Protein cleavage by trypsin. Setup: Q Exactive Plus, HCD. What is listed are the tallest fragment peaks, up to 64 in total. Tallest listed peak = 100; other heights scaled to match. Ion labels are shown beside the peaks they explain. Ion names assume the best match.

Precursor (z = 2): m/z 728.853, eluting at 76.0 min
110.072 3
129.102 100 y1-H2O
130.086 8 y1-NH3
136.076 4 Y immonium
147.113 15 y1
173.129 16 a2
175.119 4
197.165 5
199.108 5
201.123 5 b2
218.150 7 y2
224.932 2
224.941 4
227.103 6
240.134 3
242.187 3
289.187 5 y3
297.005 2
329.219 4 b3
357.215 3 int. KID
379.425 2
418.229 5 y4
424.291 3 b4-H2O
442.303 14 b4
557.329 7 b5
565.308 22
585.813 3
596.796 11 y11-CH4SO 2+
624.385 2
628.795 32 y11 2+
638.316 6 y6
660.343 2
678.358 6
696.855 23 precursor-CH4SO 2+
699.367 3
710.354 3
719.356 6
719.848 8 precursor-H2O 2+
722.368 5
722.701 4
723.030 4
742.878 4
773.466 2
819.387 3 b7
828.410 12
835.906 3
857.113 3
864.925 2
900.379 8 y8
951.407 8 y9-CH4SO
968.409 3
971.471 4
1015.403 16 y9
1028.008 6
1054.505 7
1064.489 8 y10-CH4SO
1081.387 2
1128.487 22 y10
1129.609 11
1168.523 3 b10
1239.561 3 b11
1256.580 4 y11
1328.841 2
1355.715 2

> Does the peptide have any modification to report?
Yes. To report: oxidation on M6.

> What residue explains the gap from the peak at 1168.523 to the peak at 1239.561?
Gap 71.038: alanine (A), residue mass 71.037.

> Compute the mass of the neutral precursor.
Applying (m/z − 1.00728) × 2 yields 1455.691 Da.

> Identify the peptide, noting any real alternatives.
{"SLKIDM[Oxidation]DGYEAAK": 0.99}

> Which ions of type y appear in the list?
y1, y2, y3, y4, y6, y8, y9, y10 and y11.